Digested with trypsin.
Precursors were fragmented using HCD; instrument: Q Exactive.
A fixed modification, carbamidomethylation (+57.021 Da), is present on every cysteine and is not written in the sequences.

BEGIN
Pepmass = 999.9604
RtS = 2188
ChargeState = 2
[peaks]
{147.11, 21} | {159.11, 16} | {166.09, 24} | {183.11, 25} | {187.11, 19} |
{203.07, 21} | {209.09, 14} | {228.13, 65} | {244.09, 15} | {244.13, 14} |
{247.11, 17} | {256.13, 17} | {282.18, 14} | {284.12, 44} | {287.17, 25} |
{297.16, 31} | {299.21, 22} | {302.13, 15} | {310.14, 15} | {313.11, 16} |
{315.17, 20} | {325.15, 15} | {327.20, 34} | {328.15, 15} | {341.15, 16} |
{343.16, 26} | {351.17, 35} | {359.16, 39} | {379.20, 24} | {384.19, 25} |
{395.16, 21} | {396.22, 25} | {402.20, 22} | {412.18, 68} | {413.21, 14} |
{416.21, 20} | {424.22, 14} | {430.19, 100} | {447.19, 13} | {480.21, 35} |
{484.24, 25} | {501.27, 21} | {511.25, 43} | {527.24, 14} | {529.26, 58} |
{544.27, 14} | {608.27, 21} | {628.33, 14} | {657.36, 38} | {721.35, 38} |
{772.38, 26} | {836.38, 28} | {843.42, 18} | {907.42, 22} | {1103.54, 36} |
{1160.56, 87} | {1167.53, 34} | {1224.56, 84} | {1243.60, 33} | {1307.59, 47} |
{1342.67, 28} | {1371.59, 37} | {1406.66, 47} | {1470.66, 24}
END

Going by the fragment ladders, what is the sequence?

Precursor m/z = 999.9604, charge = 2+, neutral mass = 1997.906 Da.

The y series is read from the C-terminus and starts from water plus a proton (19.018):
y1 147.11: +128.09 = K
y3 351.17: +204.06 = perhaps G + M(+15.99) (order unknown)
y4 480.21: +129.04 = E
y5 608.27: +128.06 = Q
y6 721.35: +113.08 = L/I
y7 836.38: +115.03 = D
y8 907.42: +71.04 = A
y10 1167.53: +260.11 = perhaps L/I + M(+15.99), or P + Y (order unknown)
y11 1224.56: +57.03 = G
y12 1371.59: +147.03 = M(+15.99)
y13 1470.66: +99.07 = V
Subtracting the last y ion from MH+: 528.25 = a gap (residues unknown)

b series (read from the N-terminus; start 1.007, a proton):
b2 203.07: +202.06 = perhaps A + M, or D + S (order unknown)
b3 302.13: +99.06 = V
b4 359.16: +57.03 = G
b5 430.19: +71.03 = A
b6 529.26: +99.07 = V
b7 628.33: +99.07 = V

The steps fix (202.06 Da)VGAVVM(ox)G(260.11 Da)ADLQE(204.06 Da)K, where a mass stands for residues that they leave open. I and L are not distinguished.

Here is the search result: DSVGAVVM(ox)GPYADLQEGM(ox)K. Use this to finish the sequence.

The gap of 202.06 is DS, calculated 202.059.
The gap of 260.11 is PY, calculated 260.116.
The gap of 204.06 is GM(ox), calculated 204.057.
Peptide mass: 1997.907 Da (calculated).

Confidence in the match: confident, 99%
Interpreted peaks: 147.11 y1, 351.17 y3, 480.21 y4, 608.27 y5, 721.35 y6, 836.38 y7, 907.42 y8, 1167.53 y10, 1224.56 y11, 1371.59 y12, 1470.66 y13, 203.07 b2, 302.13 b3, 359.16 b4, 430.19 b5, 529.26 b6, 628.33 b7, 287.17 y3-CH4SO, 416.21 y4-CH4SO, 544.27 y5-CH4SO, 657.36 y6-CH4SO, 772.38 y7-CH4SO, 843.42 y8-CH4SO, 1103.54 y10-CH4SO, 1160.56 y11-CH4SO, 1307.59 y12-CH4SO, 1406.66 y13-CH4SO, 284.12 b3-H2O, 341.15 b4-H2O, 412.18 b5-H2O, 511.25 b6-H2O, 402.20 a5, 501.27 a6, 159.11 internal-SV-CO, 187.11 internal-SV, 228.13 internal-VGA, 244.13 internal-SVG, 247.11 internal-VM(ox), 315.17 internal-SVGA, 327.20 internal-VGAV, 447.19 internal-PYAD